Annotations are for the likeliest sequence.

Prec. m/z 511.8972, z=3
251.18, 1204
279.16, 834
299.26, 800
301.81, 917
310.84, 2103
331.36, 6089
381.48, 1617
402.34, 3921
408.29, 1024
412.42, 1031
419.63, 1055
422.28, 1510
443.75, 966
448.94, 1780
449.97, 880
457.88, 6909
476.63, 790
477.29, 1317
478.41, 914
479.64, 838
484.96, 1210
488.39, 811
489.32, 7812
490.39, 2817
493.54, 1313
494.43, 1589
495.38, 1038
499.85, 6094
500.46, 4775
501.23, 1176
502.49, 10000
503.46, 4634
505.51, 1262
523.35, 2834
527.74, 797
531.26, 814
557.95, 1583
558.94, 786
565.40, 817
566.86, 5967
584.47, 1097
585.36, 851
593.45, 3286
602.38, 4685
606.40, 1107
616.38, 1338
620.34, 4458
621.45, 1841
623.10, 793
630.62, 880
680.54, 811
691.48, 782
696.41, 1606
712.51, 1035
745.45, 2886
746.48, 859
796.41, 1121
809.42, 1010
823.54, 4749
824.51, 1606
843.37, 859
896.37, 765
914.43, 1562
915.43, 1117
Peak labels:
y5+	489.32
b8++	457.88
y3+	331.36
b10++	566.86
b11++	602.38
y6+	620.34
y4+	402.34
b11-H2O++	593.45
b9++	523.35
y5+ 13C	490.39
y6++	310.84
y6+ 13C	621.45
b8-H2O++	448.94
b6+	696.41
b10-H2O++	557.95
b8+	914.43
b7++	422.28
y9++	477.29
b8+ 13C	915.43
b7+	843.37
b13++	680.54
y7+	691.48
b8-H2O+	896.37
Candidates:
1) EEHNADFAMSAGVR - confident
Monoisotopic mass: 1532.6678 Da
Error: +1.3 ppm
Cleavages seen: 8 of 13
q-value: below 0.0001

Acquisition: Species in the dataset: Bathymodiolus thermophilus and Bathymodiolus azoricus. Conditions of this sample: material: gill tissue. Peptides were produced with trypsin as the protease. Expect fragment mass errors of up to 0.5 m/z.